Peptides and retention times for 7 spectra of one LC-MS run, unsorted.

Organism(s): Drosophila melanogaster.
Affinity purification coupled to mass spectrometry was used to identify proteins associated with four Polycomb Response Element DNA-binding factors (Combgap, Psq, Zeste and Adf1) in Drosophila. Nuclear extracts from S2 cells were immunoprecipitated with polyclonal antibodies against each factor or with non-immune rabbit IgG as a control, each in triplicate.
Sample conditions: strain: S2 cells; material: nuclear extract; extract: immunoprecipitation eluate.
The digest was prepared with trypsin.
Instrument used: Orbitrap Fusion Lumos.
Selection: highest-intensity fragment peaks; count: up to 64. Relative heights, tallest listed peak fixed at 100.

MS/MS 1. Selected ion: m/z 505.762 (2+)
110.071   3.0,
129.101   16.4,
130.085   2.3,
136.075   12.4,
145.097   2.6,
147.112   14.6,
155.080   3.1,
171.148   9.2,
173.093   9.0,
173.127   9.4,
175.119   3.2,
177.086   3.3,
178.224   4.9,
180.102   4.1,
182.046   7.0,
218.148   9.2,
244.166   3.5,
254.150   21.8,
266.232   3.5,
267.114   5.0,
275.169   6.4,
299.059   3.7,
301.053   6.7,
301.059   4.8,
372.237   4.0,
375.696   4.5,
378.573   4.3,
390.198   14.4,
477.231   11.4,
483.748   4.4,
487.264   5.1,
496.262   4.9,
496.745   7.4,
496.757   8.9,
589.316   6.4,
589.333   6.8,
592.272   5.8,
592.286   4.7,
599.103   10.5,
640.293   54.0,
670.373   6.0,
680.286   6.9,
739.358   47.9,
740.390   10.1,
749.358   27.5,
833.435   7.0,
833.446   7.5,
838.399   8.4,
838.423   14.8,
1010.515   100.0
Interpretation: ATVVYSN(deam)GAK - 0.99
Marked peaks: y1-H2O = 129.101 | y1-NH3 = 130.085 | Y immonium = 136.075 | a2 = 145.097 | y1 = 147.112 | b2-H2O = 155.080 | b2 = 173.093 | y2 = 218.148 | a3 = 244.166 | b3-H2O = 254.150 | y3 = 275.169 | y4 = 390.198 | y5 = 477.231 | parent-H2O(2+) = 496.757 | y6 = 640.293 | y7 = 739.358 | y8 = 838.423 | parent = 1010.515
Retention time: 18.2 min

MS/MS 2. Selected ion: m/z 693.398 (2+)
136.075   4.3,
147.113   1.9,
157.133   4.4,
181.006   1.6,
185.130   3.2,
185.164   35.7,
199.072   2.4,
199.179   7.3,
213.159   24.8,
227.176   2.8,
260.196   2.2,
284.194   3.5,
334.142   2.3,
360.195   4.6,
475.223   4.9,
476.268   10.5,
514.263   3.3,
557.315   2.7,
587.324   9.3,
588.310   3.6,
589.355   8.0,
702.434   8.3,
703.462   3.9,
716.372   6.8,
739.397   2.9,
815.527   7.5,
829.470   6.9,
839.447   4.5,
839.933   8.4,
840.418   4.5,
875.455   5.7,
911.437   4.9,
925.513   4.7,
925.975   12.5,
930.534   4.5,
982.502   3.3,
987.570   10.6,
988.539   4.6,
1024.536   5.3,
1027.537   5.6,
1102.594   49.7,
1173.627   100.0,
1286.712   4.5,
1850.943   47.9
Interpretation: VLAN(deam)GDLLISEIK - 0.99
Marked peaks: y1 = 147.113 | int LA-CO = 157.133 | int LA = 185.130 | a2 = 185.164 | int LL-CO = 199.179 | b2 = 213.159 | int LL = 227.176 | y2 = 260.196 | b3 = 284.194 | y4 = 476.268 | y11(2+) = 587.324 | y5 = 589.355 | y6 = 702.434 | y7 = 815.527 | y8 = 930.534 | y9 = 987.570 | y10 = 1102.594 | y11 = 1173.627 | y12 = 1286.712
Retention time: 60.6 min

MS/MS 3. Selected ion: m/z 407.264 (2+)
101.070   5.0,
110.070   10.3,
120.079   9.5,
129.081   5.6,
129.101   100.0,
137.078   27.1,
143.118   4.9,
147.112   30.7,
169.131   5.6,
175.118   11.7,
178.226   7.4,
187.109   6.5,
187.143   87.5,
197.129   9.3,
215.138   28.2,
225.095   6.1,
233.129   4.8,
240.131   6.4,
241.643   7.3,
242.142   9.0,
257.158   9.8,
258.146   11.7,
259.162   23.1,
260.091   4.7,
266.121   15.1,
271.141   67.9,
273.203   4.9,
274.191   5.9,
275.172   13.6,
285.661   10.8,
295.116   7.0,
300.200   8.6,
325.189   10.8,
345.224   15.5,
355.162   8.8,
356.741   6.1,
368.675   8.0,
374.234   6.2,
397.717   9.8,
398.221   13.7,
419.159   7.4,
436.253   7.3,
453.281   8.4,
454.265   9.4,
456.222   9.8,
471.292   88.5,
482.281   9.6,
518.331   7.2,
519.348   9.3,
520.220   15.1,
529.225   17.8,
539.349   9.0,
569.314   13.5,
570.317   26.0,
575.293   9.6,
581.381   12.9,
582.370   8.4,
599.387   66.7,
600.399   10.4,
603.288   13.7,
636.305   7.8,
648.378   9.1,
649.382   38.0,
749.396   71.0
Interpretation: TLKPVQK - 0.99
Marked peaks: Q immonium = 101.070 | y1-H2O = 129.101 | y1 = 147.112 | a2 = 187.143 | b2-H2O = 197.129 | b2 = 215.138 | y2-H2O = 257.158 | y2-NH3 = 258.146 | y2 = 275.172 | y5(2+) = 300.200 | int PVQ = 325.189 | y6(2+) = 356.741 | y3 = 374.234 | y4-H2O = 453.281 | y4-NH3 = 454.265 | y4 = 471.292 | b5 = 539.349 | y5-NH3 = 582.370 | y5 = 599.387
Retention time: 14.7 min

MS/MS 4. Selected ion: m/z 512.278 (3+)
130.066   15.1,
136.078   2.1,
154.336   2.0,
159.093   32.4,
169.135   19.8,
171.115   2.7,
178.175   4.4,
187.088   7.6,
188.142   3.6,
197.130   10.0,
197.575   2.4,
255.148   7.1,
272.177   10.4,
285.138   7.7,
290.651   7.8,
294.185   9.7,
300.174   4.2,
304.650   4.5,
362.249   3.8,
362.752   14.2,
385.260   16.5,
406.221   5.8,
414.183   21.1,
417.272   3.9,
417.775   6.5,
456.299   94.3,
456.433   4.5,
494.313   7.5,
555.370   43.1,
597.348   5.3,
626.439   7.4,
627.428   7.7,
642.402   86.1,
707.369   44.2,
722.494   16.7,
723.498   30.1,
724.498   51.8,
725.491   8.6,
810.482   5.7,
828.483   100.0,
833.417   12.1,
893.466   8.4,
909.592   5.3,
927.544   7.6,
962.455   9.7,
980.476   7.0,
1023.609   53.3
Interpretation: FHEPPVWSVALPR - 0.99
Marked peaks: W immonium = 159.093 | int PV-CO = 169.135 | int VA = 171.115 | int PV = 197.130 | y2-NH3 = 255.148 | y2 = 272.177 | b2 = 285.138 | int PPV = 294.185 | b5(2+) = 304.650 | y3 = 385.260 | b3 = 414.183 | y4 = 456.299 | y5 = 555.370 | y6 = 642.402 | b6 = 707.369 | y7-H2O = 810.482 | y7 = 828.483 | y8 = 927.544 | b8-H2O = 962.455 | b8 = 980.476
Retention time: 54.9 min

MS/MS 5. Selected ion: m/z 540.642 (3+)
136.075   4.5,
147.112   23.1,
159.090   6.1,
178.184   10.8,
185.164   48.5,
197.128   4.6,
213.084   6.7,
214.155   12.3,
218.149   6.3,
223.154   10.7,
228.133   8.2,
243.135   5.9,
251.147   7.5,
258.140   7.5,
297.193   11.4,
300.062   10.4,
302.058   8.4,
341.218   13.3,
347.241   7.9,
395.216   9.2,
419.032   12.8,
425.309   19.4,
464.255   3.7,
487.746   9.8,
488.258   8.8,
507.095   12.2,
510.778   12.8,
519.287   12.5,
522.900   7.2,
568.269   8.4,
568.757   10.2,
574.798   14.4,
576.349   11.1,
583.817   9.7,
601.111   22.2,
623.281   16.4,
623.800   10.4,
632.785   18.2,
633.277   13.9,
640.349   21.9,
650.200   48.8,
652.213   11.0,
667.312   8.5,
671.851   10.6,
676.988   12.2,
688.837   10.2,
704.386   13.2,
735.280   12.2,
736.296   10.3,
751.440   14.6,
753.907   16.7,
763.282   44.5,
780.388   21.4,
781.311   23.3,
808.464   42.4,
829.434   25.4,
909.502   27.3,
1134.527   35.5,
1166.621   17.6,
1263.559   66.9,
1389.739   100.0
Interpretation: IVQIQ(deam)QTGPAHLSVK - 0.95; alternatively IVQIQQ(deam)TGPAHLSVK - 0.05
Marked peaks (first sequence): y1 = 147.112 | a2 = 185.164 | b3 = 341.218 | y10-NH3(2+) = 510.778 | y10(2+) = 519.287 | y11-H2O(2+) = 574.798 | y11(2+) = 583.817 | y12(2+) = 640.349 | y13(2+) = 704.386 | y7 = 751.440 | y14(2+) = 753.907 | y8 = 808.464 | y9 = 909.502 | y11 = 1166.621 | y13-H2O = 1389.739
Retention time: 32.2 min

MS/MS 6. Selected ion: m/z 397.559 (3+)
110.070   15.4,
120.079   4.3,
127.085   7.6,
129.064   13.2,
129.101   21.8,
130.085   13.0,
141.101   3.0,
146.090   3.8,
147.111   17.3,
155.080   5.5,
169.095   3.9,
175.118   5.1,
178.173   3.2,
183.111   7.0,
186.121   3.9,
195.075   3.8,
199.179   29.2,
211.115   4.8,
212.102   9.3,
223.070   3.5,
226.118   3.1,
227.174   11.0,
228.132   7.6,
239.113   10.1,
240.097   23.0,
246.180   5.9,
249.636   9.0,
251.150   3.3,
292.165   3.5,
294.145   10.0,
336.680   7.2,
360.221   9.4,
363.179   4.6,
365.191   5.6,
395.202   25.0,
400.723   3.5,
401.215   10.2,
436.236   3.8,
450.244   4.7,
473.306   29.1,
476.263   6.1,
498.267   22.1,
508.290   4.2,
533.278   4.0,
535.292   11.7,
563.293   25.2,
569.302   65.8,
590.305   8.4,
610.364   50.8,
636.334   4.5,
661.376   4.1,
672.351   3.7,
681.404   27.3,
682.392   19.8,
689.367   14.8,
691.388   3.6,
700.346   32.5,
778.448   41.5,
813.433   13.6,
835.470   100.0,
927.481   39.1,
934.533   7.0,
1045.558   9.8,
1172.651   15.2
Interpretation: QQVGPAHLNVK - 0.99
Marked peaks: H immonium = 110.070 | int GP-CO = 127.085 | y1-H2O = 129.101 | y1-NH3 = 130.085 | int PA-CO = 141.101 | y1 = 147.111 | int GP = 155.080 | int PA = 169.095 | int GPA = 226.118 | int QV = 228.132 | b2-H2O = 239.113 | b2-NH3 = 240.097 | y2 = 246.180 | int HL = 251.150 | y3 = 360.221 | int HLN = 365.191 | b4-H2O = 395.202 | y4 = 473.306 | int PAHLN = 533.278 | b6-H2O = 563.293 | y5 = 610.364 | y6 = 681.404 | b7-H2O = 700.346 | y7 = 778.448 | b8-H2O = 813.433 | y8 = 835.470 | b9-H2O = 927.481 | y9 = 934.533 | y10-NH3 = 1045.558
Retention time: 21.1 min

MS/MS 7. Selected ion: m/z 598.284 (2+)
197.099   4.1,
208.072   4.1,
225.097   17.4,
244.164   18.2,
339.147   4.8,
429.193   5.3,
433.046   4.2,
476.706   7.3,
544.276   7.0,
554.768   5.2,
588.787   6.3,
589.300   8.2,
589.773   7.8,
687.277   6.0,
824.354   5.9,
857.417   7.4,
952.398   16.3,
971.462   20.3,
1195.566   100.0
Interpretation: SHNNAYHQPK - 0.99
Marked peaks: b2 = 225.097 | y2 = 244.164 | b3 = 339.147 | b8(2+) = 476.706 | y9(2+) = 554.768 | parent-NH3(2+) = 589.773 | b6 = 687.277 | b7 = 824.354 | y7 = 857.417 | b8 = 952.398 | y8 = 971.462
Retention time: 13.4 min